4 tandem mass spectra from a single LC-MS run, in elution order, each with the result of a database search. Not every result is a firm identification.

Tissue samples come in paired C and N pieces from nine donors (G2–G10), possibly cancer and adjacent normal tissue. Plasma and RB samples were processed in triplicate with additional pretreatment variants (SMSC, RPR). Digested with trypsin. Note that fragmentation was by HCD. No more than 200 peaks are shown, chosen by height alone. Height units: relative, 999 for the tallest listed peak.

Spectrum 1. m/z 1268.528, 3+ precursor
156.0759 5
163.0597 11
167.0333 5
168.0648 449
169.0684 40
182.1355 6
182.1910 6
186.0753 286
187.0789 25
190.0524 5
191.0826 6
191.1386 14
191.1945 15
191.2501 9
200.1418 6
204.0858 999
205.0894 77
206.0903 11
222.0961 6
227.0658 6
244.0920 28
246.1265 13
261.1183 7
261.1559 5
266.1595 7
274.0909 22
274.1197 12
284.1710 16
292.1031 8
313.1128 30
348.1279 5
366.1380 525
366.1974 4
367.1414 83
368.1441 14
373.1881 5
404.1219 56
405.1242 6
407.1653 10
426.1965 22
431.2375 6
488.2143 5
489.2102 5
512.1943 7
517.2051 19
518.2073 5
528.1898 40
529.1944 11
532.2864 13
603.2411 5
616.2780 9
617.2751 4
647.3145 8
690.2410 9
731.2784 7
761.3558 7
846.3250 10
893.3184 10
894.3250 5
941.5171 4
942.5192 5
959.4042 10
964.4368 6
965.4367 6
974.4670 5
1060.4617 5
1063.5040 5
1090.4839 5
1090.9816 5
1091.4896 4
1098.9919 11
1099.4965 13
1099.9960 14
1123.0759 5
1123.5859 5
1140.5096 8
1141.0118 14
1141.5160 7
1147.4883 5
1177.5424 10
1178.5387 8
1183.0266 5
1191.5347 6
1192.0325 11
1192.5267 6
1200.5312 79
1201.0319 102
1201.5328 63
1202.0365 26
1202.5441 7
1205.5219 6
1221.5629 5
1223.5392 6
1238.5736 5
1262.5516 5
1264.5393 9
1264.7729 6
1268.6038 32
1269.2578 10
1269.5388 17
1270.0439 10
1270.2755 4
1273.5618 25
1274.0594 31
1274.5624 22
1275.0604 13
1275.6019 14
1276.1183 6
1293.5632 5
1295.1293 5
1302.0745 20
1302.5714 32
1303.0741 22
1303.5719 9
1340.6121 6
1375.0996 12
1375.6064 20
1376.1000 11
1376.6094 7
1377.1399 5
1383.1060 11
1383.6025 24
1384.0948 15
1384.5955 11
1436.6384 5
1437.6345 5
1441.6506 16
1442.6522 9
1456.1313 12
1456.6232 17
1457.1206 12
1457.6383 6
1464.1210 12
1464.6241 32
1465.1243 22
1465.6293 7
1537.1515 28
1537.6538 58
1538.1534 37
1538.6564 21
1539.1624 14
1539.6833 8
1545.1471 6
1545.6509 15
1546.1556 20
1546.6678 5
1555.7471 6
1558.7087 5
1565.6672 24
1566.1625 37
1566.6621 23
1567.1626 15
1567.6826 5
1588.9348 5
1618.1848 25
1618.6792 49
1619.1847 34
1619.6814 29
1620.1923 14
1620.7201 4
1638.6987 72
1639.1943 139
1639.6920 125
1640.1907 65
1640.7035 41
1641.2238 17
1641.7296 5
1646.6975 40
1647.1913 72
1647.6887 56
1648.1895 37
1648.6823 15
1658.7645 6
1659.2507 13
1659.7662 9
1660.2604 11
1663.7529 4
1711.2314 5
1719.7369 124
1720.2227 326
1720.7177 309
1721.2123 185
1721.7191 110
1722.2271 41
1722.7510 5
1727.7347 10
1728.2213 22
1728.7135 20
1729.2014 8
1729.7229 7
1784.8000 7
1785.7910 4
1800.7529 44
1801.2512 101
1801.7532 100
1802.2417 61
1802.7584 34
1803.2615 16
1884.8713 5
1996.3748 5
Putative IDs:
#1 DQC[+57.0215]IVDDITYNVN[+1606.5867]DTFHK: 90%
Matched intensity: 50%; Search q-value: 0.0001; Observed mass: 3802.562 Da
Fragment ions: ox HexNAc-2H2O at 168.0648 | ox HexNAc-2H2O M+1 at 169.0684 | ox HexNAc-H2O at 186.0753 | ox HexNAc-H2O M+1 at 187.0789 | ox HexNAc at 204.0858 | ox HexNAc M+1 at 205.0894 | ox HexNAc M+2 at 206.0903 | b_2 at 244.0920 | internal-C[+57.0215]I-CO at 246.1265 | y_2-H2O at 266.1595 | internal-C[+57.0215]I at 274.1197 | y_2 at 284.1710 | ox HexHexNAc at 366.1380 | ox HexHexNAc M+1 at 367.1414 | ox HexHexNAc M+2 at 368.1441 | internal-C[+57.0215]IV at 373.1881 | b_3 at 404.1219 | b_3 M+1 at 405.1242 | internal-C[+57.0215]IVD at 488.2143 | a_4 at 489.2102 | b_4 at 517.2051 | b_4 M+1 at 518.2073 | ox Hex2HexNAc at 528.1898 | ox Hex2HexNAc M+1 at 529.1944 | y_4 at 532.2864 | Y0++ at 1098.9919 | Y0++ M+1 at 1099.4965 | Y0++ M+2 at 1099.9960 | Y1++ at 1200.5312 | Y1++ M+1 at 1201.0319 | Y1++ M+2 at 1201.5328 | Y1++ M+3 at 1202.0365 | Y1+Fuc++ at 1273.5618 | Y1+Fuc++ M+1 at 1274.0594 | Y1+Fuc++ M+2 at 1274.5624 | Y1+Fuc++ M+3 at 1275.0604 | Y2++ at 1302.0745 | Y2++ M+1 at 1302.5714 | Y2++ M+2 at 1303.0741 | Y2++ M+3 at 1303.5719 | Y2+Fuc++ at 1375.0996 | Y2+Fuc++ M+1 at 1375.6064 | Y2+Fuc++ M+2 at 1376.1000 | Y2+Fuc++ M+3 at 1376.6094 | Y3++ at 1383.1060 | Y3++ M+1 at 1383.6025 | Y3++ M+2 at 1384.0948 | Y3++ M+3 at 1384.5955 | Y4++ at 1464.1210 | Y4++ M+1 at 1464.6241 | Y4++ M+2 at 1465.1243 | Y4++ M+3 at 1465.6293

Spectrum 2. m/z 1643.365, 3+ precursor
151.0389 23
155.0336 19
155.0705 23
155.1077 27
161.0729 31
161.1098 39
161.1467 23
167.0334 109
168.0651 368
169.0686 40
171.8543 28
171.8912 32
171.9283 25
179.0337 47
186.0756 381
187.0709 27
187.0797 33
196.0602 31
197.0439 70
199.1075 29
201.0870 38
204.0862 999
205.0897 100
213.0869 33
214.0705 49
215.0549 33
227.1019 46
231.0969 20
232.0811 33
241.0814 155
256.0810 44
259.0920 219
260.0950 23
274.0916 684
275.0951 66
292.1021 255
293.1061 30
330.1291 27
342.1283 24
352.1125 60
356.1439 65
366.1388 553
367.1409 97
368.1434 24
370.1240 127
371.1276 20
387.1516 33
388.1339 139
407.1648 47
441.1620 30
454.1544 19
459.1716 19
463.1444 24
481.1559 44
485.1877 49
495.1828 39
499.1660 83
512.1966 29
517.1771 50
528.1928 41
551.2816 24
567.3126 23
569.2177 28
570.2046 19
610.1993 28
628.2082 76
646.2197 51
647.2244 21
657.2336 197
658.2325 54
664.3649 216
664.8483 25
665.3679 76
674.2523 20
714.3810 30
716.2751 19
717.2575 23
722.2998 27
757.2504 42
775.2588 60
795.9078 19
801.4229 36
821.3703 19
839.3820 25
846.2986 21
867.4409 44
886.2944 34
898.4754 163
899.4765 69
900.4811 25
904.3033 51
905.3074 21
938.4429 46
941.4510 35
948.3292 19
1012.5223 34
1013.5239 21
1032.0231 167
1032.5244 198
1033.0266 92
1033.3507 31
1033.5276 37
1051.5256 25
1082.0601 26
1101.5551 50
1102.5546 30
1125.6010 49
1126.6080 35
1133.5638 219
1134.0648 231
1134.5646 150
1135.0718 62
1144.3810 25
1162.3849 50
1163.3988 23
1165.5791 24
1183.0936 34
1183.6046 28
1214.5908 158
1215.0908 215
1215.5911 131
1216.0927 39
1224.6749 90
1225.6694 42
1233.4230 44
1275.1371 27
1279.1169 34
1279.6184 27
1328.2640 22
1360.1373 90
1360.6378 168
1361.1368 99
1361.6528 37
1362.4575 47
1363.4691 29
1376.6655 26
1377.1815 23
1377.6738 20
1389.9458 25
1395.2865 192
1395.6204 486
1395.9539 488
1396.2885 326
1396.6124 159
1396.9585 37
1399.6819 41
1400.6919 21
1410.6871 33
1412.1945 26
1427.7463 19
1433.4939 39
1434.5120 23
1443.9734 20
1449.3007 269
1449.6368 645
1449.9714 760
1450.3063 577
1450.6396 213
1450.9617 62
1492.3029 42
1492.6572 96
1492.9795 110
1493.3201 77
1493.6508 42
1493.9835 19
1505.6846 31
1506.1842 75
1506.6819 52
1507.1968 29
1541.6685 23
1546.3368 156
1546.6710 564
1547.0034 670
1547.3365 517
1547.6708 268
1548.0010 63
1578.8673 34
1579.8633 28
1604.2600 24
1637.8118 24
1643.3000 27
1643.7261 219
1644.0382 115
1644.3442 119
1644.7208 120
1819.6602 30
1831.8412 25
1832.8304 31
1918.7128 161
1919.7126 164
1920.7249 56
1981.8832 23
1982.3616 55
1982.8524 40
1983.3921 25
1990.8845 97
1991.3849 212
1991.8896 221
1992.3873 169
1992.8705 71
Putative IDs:
#1 EEEEEEEEEAEAGEEAVPEEEGPTVVLNPHPSLGYK + O-linked sugar of composition HexNAc1Hex1NeuAc2 (+947.323 Da) (site open): 90%
Observed mass: 4927.073 Da
Fragment ions: ox HexNAc-2H2O at 168.0651 | ox HexNAc-2H2O M+1 at 169.0686 | ox HexNAc-H2O at 186.0756 | internal-GE at 187.0709 | ox HexNAc-H2O M+1 at 187.0797 | internal-PT at 199.1075 | internal-EA at 201.0870 | ox HexNAc at 204.0862 | ox HexNAc M+1 at 205.0897 | internal-PE at 227.1019 | b_2-H2O at 241.0814 | b_2 at 259.0920 | b_2 M+1 at 260.0950 | ox NeuAc-H2O at 274.0916 | ox NeuAc-H2O M+1 at 275.0951 | ox NeuAc at 292.1021 | ox NeuAc M+1 at 293.1061 | internal-EEA at 330.1291 | internal-PEE at 356.1439 | ox HexHexNAc at 366.1388 | ox HexHexNAc M+1 at 367.1409 | ox HexHexNAc M+2 at 368.1434 | b_3-H2O at 370.1240 | b_3-H2O M+1 at 371.1276 | internal-EAGE at 387.1516 | b_3 at 388.1339 | internal-EEEA at 459.1716 | internal-PEEE at 485.1877 | b_4-H2O at 499.1660 | b_4 at 517.1771 | b_5-H2O at 628.2082 | b_5 at 646.2197 | b_5 M+1 at 647.2244 | ox HexHexNAcNeuAc at 657.2336 | ox HexHexNAcNeuAc M+1 at 658.2325 | y_6 at 664.3649 | y_6 M+1 at 665.3679 | b_6-H2O at 757.2504 | b_6 at 775.2588 | y_7 at 801.4229 | b_7-H2O at 886.2944 | y_8 at 898.4754 | y_8 M+1 at 899.4765 | y_8 M+2 at 900.4811 | b_7 at 904.3033 | b_7 M+1 at 905.3074 | y_9 at 1012.5223 | y_9 M+1 at 1013.5239 | y_19++ at 1032.0231 | y_19++ M+1 at 1032.5244 | y_19++ M+2 at 1033.0266 | y_19++ M+3 at 1033.5276 | y_10 at 1125.6010 | y_10 M+1 at 1126.6080 | b_9-H2O at 1144.3810 | b_9 at 1162.3849 | y_11 at 1224.6749 | y_11 M+1 at 1225.6694 | b_10 at 1233.4230 | b_11 at 1362.4575 | b_11 M+1 at 1363.4691 | Y1+++ at 1395.2865 | Y1+++ M+1 at 1395.6204 | Y1+++ M+2 at 1395.9539 | Y1+++ M+3 at 1396.2885 | b_12 at 1433.4939 | y_15 at 1578.8673 | y_15 M+1 at 1579.8633 | b_16 at 1819.6602 | b_17 at 1918.7128 | b_17 M+1 at 1919.7126 | b_17 M+2 at 1920.7249 | Y0++ at 1990.8845 | Y0++ M+1 at 1991.3849 | Y0++ M+2 at 1991.8896 | Y0++ M+3 at 1992.3873

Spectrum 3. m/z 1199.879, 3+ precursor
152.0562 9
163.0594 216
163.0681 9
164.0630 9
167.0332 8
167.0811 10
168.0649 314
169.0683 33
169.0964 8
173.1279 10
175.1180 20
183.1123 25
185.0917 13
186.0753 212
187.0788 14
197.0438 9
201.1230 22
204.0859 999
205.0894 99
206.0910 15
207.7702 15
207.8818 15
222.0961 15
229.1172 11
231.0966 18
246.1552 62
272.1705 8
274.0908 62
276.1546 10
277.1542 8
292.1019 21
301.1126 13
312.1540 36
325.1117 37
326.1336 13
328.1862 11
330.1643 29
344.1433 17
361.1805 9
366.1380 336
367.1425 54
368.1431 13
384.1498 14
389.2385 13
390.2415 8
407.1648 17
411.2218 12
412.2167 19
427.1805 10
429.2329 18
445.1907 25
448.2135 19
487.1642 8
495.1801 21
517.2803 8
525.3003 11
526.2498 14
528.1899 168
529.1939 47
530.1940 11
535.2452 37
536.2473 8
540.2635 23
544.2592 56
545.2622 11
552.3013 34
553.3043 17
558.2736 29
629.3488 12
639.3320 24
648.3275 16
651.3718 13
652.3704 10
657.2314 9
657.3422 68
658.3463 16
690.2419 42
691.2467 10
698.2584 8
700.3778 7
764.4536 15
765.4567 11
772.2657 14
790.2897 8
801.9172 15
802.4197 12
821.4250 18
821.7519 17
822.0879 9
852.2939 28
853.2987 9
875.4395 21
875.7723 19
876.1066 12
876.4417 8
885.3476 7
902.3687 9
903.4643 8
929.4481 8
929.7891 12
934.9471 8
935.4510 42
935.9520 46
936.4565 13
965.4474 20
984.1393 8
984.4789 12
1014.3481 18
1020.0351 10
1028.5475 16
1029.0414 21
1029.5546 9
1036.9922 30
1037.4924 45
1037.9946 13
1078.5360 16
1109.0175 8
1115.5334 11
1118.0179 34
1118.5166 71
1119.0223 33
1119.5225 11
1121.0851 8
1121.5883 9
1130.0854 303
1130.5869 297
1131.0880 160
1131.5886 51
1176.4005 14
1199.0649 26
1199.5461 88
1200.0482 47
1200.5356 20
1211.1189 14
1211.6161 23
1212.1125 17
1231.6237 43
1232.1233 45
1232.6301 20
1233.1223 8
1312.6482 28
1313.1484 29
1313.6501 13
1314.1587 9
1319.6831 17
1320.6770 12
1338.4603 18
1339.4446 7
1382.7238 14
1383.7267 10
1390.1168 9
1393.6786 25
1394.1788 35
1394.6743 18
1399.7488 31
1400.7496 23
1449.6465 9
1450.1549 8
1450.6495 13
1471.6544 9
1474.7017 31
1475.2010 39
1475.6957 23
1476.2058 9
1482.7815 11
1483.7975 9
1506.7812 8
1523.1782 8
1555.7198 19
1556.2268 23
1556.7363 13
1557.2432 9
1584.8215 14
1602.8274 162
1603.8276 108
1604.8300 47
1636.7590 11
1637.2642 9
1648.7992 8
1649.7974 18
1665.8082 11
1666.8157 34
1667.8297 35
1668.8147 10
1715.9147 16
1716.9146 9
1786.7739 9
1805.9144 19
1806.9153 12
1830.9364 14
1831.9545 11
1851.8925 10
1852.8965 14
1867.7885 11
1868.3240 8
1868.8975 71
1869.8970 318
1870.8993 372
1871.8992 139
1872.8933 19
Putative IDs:
#1 VTEVDIPSVQILNLSSDAR carrying about 1541 Da of N-glycan of unsettled composition, taking the precursor as the M+1 isotope peak: 90%
Observed mass: 3596.615 Da
Fragment ions: internal-PS-H2O at 167.0811 | ox HexNAc-2H2O at 168.0649 | ox HexNAc-2H2O M+1 at 169.0683 | y_1 at 175.1180 | b_2-H2O at 183.1123 | internal-PS at 185.0917 | ox HexNAc-H2O at 186.0753 | ox HexNAc-H2O M+1 at 187.0788 | b_2 at 201.1230 | ox HexNAc at 204.0859 | ox HexNAc M+1 at 205.0894 | ox HexNAc M+2 at 206.0910 | internal-EV at 229.1172 | internal-TE at 231.0966 | y_2 at 246.1552 | b_3-H2O at 312.1540 | internal-EVD-H2O at 326.1336 | internal-VDI at 328.1862 | b_3 at 330.1643 | internal-EVD at 344.1433 | ox HexHexNAc at 366.1380 | ox HexHexNAc M+1 at 367.1425 | ox HexHexNAc M+2 at 368.1431 | b_4-H2O at 411.2218 | internal-PSVQ at 412.2167 | b_4 at 429.2329 | internal-TEVD at 445.1907 | y_4 at 448.2135 | internal-PSVQI at 525.3003 | b_5-H2O at 526.2498 | ox Hex2HexNAc at 528.1899 | ox Hex2HexNAc M+1 at 529.1939 | ox Hex2HexNAc M+2 at 530.1940 | y_5 at 535.2452 | y_5 M+1 at 536.2473 | b_5 at 544.2592 | b_5 M+1 at 545.2622 | a_6 at 629.3488 | b_6-H2O at 639.3320 | y_6 at 648.3275 | b_6 at 657.3422 | b_6 M+1 at 658.3463 | Y2+++ at 821.4250 | Y3+++ at 875.4395 | Y3+++ M+1 at 875.7723 | Y3+++ M+2 at 876.1066 | Y3+++ M+3 at 876.4417 | Y0++ at 1028.5475 | Y0++ M+1 at 1029.0414 | Y1++ at 1130.0854 | Y1++ M+1 at 1130.5869 | Y1++ M+2 at 1131.0880 | Y1++ M+3 at 1131.5886 | parent+++ at 1199.5461 | Y2++ at 1231.6237 | Y2++ M+1 at 1232.1233 | Y2++ M+2 at 1232.6301 | Y2++ M+3 at 1233.1223 | Y3++ at 1312.6482 | Y3++ M+1 at 1313.1484 | Y3++ M+2 at 1313.6501 | Y3++ M+3 at 1314.1587 | y_13-NH3 at 1382.7238 | y_13-NH3 M+1 at 1383.7267 | Y4++ at 1393.6786 | Y4++ M+1 at 1394.1788 | Y4++ M+2 at 1394.6743 | y_13 at 1399.7488 | y_13 M+1 at 1400.7496 | Y5++ at 1474.7017 | Y5++ M+1 at 1475.2010 | Y5++ M+2 at 1475.6957 | Y5++ M+3 at 1476.2058

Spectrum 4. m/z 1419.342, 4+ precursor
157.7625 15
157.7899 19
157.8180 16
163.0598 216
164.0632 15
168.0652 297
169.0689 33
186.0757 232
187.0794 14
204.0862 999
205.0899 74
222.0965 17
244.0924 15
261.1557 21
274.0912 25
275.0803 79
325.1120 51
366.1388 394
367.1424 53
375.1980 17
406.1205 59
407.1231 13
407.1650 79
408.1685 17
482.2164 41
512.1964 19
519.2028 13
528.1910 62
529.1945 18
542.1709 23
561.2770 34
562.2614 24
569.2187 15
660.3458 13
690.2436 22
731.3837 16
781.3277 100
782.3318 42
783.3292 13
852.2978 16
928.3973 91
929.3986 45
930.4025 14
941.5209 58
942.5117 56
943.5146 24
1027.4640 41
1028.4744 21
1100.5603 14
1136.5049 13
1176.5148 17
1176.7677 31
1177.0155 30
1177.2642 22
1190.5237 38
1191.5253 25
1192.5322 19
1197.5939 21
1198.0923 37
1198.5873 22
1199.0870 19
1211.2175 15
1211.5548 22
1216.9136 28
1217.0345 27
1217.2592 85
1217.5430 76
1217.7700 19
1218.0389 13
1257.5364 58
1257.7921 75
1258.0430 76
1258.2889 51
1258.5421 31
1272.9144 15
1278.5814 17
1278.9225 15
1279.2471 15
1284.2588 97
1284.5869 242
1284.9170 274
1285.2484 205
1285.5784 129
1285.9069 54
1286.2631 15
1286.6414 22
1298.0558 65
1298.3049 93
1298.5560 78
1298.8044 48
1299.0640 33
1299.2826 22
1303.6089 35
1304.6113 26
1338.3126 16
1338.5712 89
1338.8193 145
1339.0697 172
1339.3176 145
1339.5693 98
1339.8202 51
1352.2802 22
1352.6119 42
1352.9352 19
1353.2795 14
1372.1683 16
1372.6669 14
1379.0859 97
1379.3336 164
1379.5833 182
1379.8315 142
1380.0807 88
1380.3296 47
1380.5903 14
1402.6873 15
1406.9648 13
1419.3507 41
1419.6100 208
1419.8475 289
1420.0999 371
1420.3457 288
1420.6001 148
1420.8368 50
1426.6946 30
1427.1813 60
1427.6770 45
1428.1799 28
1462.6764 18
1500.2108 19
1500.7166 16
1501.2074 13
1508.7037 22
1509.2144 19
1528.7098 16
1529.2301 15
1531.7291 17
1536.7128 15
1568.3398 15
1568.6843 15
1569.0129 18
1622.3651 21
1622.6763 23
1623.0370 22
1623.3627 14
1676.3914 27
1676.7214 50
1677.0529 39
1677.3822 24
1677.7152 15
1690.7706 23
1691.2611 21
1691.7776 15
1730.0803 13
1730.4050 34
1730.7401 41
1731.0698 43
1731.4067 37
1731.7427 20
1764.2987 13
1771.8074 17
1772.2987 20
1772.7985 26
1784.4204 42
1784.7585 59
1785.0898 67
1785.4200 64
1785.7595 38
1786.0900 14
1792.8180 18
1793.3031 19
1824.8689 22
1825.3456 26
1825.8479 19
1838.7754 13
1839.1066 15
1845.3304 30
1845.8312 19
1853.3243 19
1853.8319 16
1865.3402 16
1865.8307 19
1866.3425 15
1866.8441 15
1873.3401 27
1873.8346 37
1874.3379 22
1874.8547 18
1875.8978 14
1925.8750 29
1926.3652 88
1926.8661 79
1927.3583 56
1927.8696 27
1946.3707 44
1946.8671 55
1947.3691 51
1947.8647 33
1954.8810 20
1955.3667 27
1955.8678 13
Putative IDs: unassigned
Observed mass: 5673.339 Da